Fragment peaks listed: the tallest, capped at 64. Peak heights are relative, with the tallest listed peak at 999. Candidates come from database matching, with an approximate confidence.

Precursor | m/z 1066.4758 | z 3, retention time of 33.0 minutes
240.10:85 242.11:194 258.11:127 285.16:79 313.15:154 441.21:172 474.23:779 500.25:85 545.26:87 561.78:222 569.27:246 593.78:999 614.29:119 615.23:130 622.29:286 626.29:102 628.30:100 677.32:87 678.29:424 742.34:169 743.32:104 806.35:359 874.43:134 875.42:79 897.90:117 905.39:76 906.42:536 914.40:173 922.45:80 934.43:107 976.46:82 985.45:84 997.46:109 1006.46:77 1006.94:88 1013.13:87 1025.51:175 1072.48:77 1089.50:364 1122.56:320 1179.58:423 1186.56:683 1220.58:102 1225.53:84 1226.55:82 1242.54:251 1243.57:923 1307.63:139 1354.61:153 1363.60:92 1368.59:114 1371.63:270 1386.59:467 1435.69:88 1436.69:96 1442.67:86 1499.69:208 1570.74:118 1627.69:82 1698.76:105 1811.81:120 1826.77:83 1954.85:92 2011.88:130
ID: GSP(ox)GSAGNDGAKGEAGAAGAP(ox)GGQGPP(ox)GLQGM(ox)P(ox)GER [speculative]
Explained peaks:
m/z 240.10: b3-H2O
m/z 242.11: GAP(ox) internal
m/z 258.11: b3
m/z 313.15: AGAP(ox) internal
m/z 474.23: y4
m/z 545.26: y10++
m/z 561.78: y11-CH4SO++
m/z 593.78: y11++
m/z 614.29: y6-CH4SO
m/z 622.29: y12++
m/z 677.32: y13-H2O++
m/z 678.29: y6
m/z 806.35: y7
m/z 905.39: b23-NH3++
m/z 976.46: y9
m/z 1025.51: y10-CH4SO
m/z 1072.48: b13
m/z 1089.50: y10
m/z 1122.56: y11-CH4SO
m/z 1179.58: y12-CH4SO
m/z 1186.56: y11
m/z 1226.55: y12-NH3
m/z 1243.57: y12
m/z 1307.63: y13-CH4SO
m/z 1354.61: y13-NH3
m/z 1371.63: y13
m/z 1954.85: b24
m/z 2011.88: b25

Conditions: Sample conditions: material: bone; organism: Xiphias gladius (swordfish); extract: EDTA-decalcified, heat-gelatinized collagen, trypsin digest. The enzyme used for digestion was trypsin. Instrument: Q Exactive (fragmentation by HCD).